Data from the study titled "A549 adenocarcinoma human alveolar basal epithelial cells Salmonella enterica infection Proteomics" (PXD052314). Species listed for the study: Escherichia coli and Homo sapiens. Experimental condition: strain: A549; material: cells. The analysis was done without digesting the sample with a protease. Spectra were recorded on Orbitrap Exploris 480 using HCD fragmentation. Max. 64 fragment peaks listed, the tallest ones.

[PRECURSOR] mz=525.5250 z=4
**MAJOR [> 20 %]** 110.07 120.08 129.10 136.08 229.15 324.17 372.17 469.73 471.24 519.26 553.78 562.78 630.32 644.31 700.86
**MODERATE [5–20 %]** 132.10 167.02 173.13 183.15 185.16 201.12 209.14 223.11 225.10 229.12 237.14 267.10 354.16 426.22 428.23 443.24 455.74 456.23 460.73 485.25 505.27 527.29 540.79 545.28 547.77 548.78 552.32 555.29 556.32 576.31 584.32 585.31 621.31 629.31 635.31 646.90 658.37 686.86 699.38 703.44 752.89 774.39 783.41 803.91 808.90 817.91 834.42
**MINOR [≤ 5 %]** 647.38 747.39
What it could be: {"RRTHNGESVSYLFSHVPL": "99%"}
Formula: C93H143N29O27 | Monoisotopic mass: 2098.0708 Da | Mass error: +0.0 ppm | Intensity explained: 65% | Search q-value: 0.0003 | Observed mass: 2098.071 Da | Residues the ladder does not order: R1-E7, H15-V16
Matched peaks: 110.07 is immonium H, 120.08 is immonium F, 132.10 is y1, 136.08 is immonium Y, 209.14 is int. HV-CO, 225.10 is int. SH, 229.15 is y2, 237.14 is int. HV, 324.17 is int. SHV, 354.16 is int. FSH-H2O, 372.17 is int. FSH, 426.22 is b7 2+, 460.73 is b8-H2O 2+, 469.73 is b8 2+, 471.24 is int. FSHV, 485.25 is int. LFSH, 519.26 is b9 2+, 552.32 is y5, 553.78 is b10-H2O 2+, 562.78 is b10 2+, 635.31 is b11-H2O 2+, 644.31 is b11 2+, 699.38 is y6, 700.86 is b12 2+, 774.39 is b13 2+, 808.90 is b14-H2O 2+, 817.91 is b14 2+